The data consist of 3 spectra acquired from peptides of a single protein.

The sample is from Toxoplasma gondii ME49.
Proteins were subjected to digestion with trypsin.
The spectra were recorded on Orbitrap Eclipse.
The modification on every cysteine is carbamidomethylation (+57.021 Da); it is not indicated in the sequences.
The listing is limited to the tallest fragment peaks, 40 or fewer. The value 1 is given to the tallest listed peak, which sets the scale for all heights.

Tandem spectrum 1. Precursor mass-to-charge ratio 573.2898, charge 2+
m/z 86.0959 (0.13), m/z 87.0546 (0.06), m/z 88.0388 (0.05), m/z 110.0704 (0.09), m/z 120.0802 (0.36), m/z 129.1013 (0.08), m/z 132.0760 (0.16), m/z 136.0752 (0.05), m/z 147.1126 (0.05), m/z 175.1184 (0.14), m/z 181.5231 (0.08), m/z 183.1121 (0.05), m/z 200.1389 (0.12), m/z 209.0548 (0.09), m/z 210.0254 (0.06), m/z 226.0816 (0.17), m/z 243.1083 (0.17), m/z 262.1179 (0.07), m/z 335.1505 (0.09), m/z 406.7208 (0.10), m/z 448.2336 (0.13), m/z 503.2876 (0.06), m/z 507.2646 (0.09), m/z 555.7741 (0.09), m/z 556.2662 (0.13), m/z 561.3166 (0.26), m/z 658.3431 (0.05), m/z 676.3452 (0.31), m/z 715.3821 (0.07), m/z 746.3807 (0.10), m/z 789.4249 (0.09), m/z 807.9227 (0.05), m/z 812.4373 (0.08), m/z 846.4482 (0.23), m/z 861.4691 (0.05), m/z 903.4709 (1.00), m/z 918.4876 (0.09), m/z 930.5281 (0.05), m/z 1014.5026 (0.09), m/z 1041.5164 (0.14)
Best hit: NQGGLDLLCR [99%]
Labelled peaks:
86.0959 → imm(L/I)
87.0546 → a1
88.0388 → imm(D)
175.1184 → y1
226.0816 → b2-17
243.1083 → b2
335.1505 → y2
448.2336 → y3
507.2646 → y9-18(2+)
561.3166 → y4
676.3452 → y5
789.4249 → y6
846.4482 → y7
903.4709 → y8
1014.5026 → y9-17

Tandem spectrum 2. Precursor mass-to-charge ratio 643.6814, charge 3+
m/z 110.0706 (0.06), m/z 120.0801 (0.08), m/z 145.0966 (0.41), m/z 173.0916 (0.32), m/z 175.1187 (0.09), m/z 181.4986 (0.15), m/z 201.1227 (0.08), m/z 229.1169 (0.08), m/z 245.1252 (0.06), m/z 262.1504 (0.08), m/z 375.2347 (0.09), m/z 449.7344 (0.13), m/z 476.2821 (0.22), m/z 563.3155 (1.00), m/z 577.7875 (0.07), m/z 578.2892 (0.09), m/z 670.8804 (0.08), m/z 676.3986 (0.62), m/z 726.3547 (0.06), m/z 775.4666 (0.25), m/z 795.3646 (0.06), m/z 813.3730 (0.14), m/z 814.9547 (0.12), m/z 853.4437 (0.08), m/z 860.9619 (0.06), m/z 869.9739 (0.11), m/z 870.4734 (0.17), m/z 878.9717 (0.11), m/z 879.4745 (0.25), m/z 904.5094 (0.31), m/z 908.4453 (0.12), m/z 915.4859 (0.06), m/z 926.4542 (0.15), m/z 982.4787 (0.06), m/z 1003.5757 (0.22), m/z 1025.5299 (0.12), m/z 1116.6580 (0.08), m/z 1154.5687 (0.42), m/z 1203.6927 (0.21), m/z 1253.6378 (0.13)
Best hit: TAESSLHSIVEVLSTLSR [99%]
Labelled peaks:
110.0706 → imm(H)
145.0966 → a2
173.0916 → b2
175.1187 → y1
201.1227 → int(SL)
229.1169 → int(VE)
245.1252 → y2-17
262.1504 → y2
375.2347 → y3
476.2821 → y4
563.3155 → y5
577.7875 → b11(2+)
578.2892 → b11(2+) 13C
670.8804 → y12(2+)
676.3986 → y6
775.4666 → y7
795.3646 → b8-18
813.3730 → b8
869.9739 → y16-18(2+)
870.4734 → y16-18(2+) 13C
878.9717 → y16(2+)
904.5094 → y8
908.4453 → b9-18
926.4542 → b9
1003.5757 → y9
1025.5299 → b10
1116.6580 → y10
1154.5687 → b11
1203.6927 → y11
1253.6378 → b12

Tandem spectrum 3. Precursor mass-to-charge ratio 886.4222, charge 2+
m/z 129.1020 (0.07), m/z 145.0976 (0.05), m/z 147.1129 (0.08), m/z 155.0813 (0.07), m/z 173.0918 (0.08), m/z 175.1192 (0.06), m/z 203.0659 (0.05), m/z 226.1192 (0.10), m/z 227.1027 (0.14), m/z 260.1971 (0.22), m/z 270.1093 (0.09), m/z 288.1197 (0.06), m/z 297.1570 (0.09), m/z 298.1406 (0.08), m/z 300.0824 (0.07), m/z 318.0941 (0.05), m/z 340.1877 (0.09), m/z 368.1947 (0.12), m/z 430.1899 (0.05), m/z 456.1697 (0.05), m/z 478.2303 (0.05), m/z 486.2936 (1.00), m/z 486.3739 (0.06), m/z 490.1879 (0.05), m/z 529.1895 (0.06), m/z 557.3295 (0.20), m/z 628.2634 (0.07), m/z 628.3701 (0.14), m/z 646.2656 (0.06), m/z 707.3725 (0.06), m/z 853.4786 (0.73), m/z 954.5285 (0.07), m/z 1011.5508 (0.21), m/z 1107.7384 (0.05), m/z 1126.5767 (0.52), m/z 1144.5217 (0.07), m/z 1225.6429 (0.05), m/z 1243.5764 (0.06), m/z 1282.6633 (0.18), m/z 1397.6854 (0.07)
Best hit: ATDSDGVDGTPQAAPEIK [99%]
Labelled peaks:
129.1020 → y1-18
145.0976 → a2
147.1129 → y1
155.0813 → b2-18
173.0918 → b2
203.0659 → int(DS)
226.1192 → int(PQ)
227.1027 → int(PE)
260.1971 → y2
270.1093 → b3-18
288.1197 → b3
297.1570 → int(PQA)
298.1406 → int(APE)
300.0824 → int(DSD-18)
318.0941 → int(DSD)
340.1877 → int(PEI)
368.1947 → int(PQAA)
486.2936 → y4
529.1895 → b6-18
557.3295 → y5
628.2634 → b7-18
628.3701 → y6
646.2656 → b7
853.4786 → y8
954.5285 → y9
1011.5508 → y10
1126.5767 → y11
1225.6429 → y12
1282.6633 → y13
1397.6854 → y14

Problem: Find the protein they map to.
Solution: Phosphofructokinase domain-containing protein (TGME49_281400, S8F3K1).